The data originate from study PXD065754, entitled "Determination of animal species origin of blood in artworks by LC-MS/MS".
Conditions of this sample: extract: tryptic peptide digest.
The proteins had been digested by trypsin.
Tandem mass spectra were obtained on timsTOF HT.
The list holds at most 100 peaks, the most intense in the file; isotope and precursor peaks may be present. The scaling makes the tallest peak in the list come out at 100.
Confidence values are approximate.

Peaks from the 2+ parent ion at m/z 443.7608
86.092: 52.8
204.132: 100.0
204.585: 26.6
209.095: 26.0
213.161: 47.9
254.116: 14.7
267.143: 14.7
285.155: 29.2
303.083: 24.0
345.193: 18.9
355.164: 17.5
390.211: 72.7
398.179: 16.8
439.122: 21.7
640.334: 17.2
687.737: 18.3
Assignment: LVNGLWGK [very low, 30%]
Measured neutral mass: 885.507 Da
Labelled peaks: y2 (204.13) | b2 (213.16) | int. NGL (285.16) | y3 (390.21)